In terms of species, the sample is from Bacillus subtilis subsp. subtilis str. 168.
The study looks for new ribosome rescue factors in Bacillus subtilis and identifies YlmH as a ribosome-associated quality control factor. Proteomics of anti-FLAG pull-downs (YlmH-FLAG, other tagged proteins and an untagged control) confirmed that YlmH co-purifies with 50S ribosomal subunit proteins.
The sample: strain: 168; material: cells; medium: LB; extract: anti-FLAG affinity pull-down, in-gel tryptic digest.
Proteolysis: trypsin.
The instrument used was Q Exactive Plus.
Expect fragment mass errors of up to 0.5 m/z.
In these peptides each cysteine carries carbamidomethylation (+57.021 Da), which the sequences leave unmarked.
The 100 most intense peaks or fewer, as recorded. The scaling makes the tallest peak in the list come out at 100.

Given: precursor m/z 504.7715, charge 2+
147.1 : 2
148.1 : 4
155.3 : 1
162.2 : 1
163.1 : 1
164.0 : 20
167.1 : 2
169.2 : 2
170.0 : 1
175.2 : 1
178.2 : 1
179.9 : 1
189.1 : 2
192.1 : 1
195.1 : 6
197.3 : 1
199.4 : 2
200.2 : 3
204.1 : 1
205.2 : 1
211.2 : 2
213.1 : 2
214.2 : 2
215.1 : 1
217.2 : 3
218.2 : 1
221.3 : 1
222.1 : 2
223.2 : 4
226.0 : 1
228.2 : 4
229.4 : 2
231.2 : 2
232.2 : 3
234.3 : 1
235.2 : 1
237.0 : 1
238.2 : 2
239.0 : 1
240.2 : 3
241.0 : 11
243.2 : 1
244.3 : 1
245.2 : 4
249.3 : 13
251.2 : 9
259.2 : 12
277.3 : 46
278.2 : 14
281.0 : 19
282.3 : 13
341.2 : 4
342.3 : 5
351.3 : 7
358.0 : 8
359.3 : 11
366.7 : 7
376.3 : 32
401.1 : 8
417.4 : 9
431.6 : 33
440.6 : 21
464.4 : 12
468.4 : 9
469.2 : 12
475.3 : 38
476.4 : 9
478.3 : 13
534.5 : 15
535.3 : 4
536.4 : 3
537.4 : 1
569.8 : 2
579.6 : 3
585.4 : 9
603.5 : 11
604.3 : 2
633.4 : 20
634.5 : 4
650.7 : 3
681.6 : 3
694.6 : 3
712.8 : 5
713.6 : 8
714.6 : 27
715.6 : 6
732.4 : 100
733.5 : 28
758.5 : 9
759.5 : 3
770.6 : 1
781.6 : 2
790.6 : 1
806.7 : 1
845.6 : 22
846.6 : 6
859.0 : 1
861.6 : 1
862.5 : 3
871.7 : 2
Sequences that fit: {"[+26.0157]-HIVVKEEE": "highly likely, 85%"}
Mods: an acetaldehyde adduct on the N-terminus; Calculated mass: 1007.5288 Da; Error: -0.3 ppm; Share of listed intensity explained: 58%; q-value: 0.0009; Source protein: Small ribosomal subunit protein bS6 (rpsF, P21468); Location: 88-95; Organism: Bacillus subtilis; Precursor neutral mass: 1007.528 Da
Peak assignments: 148.1 [y1] | 164.0 [b1] | 249.3 [a2] | 259.2 [b2-H2O or y2-H2O] | 277.3 [y2 or b2] | 376.3 [b3] | 431.6 [b7²⁺] | 475.3 [b4] | 476.4 [b4+i] | 534.5 [y4] | 535.3 [y4+i] | 585.4 [b5-H2O] | 603.5 [b5] | 633.4 [y5] | 634.5 [y5+i] | 714.6 [b6-H2O] | 732.4 [y6] | 733.5 [y6+i] | 845.6 [y7] | 846.6 [y7+i]